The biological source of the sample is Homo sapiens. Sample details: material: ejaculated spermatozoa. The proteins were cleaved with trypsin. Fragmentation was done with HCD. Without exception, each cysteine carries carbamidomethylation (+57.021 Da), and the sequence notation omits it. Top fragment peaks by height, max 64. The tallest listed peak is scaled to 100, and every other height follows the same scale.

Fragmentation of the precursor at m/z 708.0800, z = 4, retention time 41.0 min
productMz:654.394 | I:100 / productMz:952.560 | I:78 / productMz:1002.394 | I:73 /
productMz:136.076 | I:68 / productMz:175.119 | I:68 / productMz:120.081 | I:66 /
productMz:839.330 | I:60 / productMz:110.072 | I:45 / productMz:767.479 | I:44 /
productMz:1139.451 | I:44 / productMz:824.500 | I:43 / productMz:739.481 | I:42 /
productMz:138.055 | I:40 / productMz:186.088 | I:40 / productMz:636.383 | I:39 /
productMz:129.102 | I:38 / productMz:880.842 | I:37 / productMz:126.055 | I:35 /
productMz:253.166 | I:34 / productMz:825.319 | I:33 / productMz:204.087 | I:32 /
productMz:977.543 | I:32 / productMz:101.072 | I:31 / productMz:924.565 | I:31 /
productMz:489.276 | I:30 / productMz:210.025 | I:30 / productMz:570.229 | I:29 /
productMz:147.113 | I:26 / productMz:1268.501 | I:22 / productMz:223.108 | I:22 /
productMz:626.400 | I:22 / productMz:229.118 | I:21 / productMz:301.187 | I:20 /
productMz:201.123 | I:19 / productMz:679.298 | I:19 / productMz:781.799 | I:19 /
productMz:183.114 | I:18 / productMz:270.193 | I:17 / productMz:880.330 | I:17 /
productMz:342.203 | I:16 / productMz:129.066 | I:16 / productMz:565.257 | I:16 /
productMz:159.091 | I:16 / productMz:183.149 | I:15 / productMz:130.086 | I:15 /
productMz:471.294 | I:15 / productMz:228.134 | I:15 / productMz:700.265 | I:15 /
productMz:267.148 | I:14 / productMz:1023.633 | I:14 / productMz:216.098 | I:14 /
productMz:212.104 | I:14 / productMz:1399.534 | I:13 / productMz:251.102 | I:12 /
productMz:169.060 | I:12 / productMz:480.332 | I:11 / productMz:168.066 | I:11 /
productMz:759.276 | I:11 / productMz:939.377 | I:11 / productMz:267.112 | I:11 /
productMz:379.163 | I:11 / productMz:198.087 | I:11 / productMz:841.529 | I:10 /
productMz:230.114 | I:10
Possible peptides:
1. IRPISSIGQVQ[Deamidated]SYMEHYCNSSTDR	90%
2. IRPISSIGQVQSYMEHYCNSSTDR at M+1	10%
Modifications: deamidation on Q11
Mass error: +1.8 ppm
Protein: Sperm acrosome-associated protein 9 (SPACA9, Q96E40)
Protein's organism: Homo sapiens
Neutral mass: 2828.291 Da
Order not shown by the fragments: I1-R2, P3-I4, V10-Q11, S20-D23
Identified fragments for the leading candidate:
productMz:654.394 | I:100 | id:b6 / productMz:952.560 | I:78 | id:b9 / productMz:1002.394 | I:73 | id:y8 /
productMz:136.076 | I:68 | id:immonium Y / productMz:175.119 | I:68 | id:y1 / productMz:120.081 | I:66 | id:unassigned /
productMz:839.330 | I:60 | id:y7 / productMz:110.072 | I:45 | id:immonium H / productMz:767.479 | I:44 | id:b7 /
productMz:1139.451 | I:44 | id:y9 / productMz:824.500 | I:43 | id:b8 / productMz:739.481 | I:42 | id:a7 /
productMz:138.055 | I:40 | id:unassigned / productMz:186.088 | I:40 | id:internal GQ / productMz:636.383 | I:39 | id:b6-H2O /
productMz:129.102 | I:38 | id:unassigned / productMz:880.842 | I:37 | id:y14-H2O++ / productMz:126.055 | I:35 | id:unassigned /
productMz:253.166 | I:34 | id:b2-NH3 / productMz:825.319 | I:33 | id:y13++ / productMz:204.087 | I:32 | id:unassigned /
productMz:977.543 | I:32 | id:unassigned / productMz:101.072 | I:31 | id:immonium Q / productMz:924.565 | I:31 | id:a9 /
productMz:489.276 | I:30 | id:unassigned / productMz:210.025 | I:30 | id:unassigned / productMz:570.229 | I:29 | id:y9++ /
productMz:147.113 | I:26 | id:unassigned / productMz:1268.501 | I:22 | id:y10 / productMz:223.108 | I:22 | id:internal SY-CO /
productMz:626.400 | I:22 | id:a6 / productMz:229.118 | I:21 | id:internal VQ[Deamidated] / productMz:301.187 | I:20 | id:unassigned /
productMz:201.123 | I:19 | id:internal IS / productMz:679.298 | I:19 | id:y6 / productMz:781.799 | I:19 | id:y12++ /
productMz:183.114 | I:18 | id:internal IS-H2O / productMz:270.193 | I:17 | id:b2 / productMz:880.330 | I:17 | id:unassigned /
productMz:342.203 | I:16 | id:unassigned / productMz:129.066 | I:16 | id:unassigned / productMz:565.257 | I:16 | id:y5 /
productMz:159.091 | I:16 | id:unassigned / productMz:183.149 | I:15 | id:unassigned / productMz:130.086 | I:15 | id:unassigned /
productMz:471.294 | I:15 | id:unassigned / productMz:228.134 | I:15 | id:internal QV / productMz:700.265 | I:15 | id:y11++ /
productMz:267.148 | I:14 | id:unassigned / productMz:1023.633 | I:14 | id:unassigned / productMz:216.098 | I:14 | id:unassigned /
productMz:212.104 | I:14 | id:unassigned / productMz:1399.534 | I:13 | id:y11 / productMz:251.102 | I:12 | id:internal SY /
productMz:169.060 | I:12 | id:unassigned / productMz:480.332 | I:11 | id:b4 / productMz:168.066 | I:11 | id:unassigned /
productMz:759.276 | I:11 | id:unassigned / productMz:939.377 | I:11 | id:y15++ / productMz:267.112 | I:11 | id:unassigned /
productMz:379.163 | I:11 | id:unassigned / productMz:198.087 | I:11 | id:unassigned / productMz:841.529 | I:10 | id:unassigned /
productMz:230.114 | I:10 | id:unassigned